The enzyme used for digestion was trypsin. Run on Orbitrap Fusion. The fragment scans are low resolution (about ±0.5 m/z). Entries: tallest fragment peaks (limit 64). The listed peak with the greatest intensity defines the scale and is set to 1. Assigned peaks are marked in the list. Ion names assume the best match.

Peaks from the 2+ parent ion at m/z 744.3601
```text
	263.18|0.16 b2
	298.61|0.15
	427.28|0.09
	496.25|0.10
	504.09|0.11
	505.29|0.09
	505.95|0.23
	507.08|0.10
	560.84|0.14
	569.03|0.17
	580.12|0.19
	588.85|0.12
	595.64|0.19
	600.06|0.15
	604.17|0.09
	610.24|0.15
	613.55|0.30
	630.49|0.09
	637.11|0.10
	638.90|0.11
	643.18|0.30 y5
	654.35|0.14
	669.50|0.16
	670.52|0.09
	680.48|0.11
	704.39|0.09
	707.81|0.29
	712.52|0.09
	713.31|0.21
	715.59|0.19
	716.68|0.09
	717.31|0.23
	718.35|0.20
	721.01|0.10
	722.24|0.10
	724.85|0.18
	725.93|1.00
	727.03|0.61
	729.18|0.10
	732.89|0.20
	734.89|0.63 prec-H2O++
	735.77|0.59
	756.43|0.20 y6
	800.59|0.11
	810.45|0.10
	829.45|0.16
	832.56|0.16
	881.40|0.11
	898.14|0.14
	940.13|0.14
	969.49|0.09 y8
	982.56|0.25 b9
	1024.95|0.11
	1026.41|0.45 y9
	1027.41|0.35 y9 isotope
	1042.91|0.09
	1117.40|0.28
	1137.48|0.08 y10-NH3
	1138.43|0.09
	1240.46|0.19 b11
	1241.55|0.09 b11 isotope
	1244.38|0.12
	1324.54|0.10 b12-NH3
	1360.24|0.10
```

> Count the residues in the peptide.
It contains 13 residues.

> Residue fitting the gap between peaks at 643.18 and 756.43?
Difference 113.25, in line with leucine or isoleucine (L/I) (residue mass 113.08).

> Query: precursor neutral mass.
1486.706 Da, the result of (m/z minus 1.00728) times 2.

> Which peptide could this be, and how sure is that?
FDAQGNVIHEETK (almost certain)

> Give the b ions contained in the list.
b2, b9 and b11.

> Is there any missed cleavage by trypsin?
Zero.

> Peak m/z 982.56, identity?
The ion b9 accounts for m/z 982.56: the first 9 residues (FDAQGNVIH), charge 1+.

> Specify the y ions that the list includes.
y5, y6, y8 and y9.